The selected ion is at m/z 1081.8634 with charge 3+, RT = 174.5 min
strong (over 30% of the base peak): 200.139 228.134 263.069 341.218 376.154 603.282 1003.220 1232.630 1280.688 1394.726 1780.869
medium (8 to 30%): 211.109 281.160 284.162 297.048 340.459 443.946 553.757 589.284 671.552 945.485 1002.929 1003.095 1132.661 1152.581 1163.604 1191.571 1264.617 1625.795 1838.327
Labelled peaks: 200.139: a2 | 211.109: b2-NH3 | 228.134: b2 | 284.162: int PSV | 341.218: b3 | 376.154: int IM[Oxidation]D | 603.282: b5 | 1280.688: y11 | 1394.726: y12 | 1780.869: y16
Leading candidate: NLIM[Oxidation]DIPSVM[Oxidation]GFLGVDDNPTPLRPDEVEK (probable, 90%)
Modifications: oxidation on M4 and oxidation on M10 | Elemental formula: C141H227N35O48S2 | Theoretical neutral mass: 3242.5839 Da | Share of listed intensity explained: 49% | Cleavages seen: 6 of 28 | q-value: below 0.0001 | From protein: Transcription termination/antitermination protein NusG (nusG, Q8KG20) | Protein positions: 90-118 | Measured neutral mass: 3242.568 Da

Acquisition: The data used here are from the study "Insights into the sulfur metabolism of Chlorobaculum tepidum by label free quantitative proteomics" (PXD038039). Sample organism: Chlorobaculum tepidum TLS. Experimental condition: material: whole cell lysate; time: 40 hours post incubation. The proteins underwent trypsin digestion. Fragmentation type: HCD.